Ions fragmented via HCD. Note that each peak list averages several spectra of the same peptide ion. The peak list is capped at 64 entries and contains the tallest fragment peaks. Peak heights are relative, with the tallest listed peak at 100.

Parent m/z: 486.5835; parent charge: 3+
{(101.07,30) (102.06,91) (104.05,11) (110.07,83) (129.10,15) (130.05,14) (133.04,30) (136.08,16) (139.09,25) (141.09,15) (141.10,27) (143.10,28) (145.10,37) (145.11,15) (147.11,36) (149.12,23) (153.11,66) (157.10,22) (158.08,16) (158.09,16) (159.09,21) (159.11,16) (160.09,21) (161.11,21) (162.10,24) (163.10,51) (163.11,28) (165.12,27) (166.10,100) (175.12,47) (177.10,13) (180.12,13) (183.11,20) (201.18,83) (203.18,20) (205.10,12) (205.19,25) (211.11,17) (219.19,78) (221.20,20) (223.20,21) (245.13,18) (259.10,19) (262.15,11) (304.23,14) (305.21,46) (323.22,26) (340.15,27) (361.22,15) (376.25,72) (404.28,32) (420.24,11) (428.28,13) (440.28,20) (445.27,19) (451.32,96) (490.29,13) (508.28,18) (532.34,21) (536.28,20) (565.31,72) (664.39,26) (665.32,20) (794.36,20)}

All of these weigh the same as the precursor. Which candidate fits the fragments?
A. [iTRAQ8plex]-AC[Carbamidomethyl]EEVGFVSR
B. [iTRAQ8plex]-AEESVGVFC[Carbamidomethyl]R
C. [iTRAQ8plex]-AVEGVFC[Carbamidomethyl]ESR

Choice A, [iTRAQ8plex]-AC[Carbamidomethyl]EEVGFVSR.

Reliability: 0.99
Peaks accounted for: {"102.06": "Imm-E", "133.04": "Imm-C(cam)", "158.09": "y1-NH3", "175.12": "y1", "245.13": "y2-NH3", "262.15": "y2", "305.21": "whole tag", "361.22": "y3", "376.25": "b1", "490.29": "y4-H2O", "508.28": "y4", "536.28": "b2", "565.31": "y5", "664.39": "y6", "665.32": "b3", "794.36": "b4"}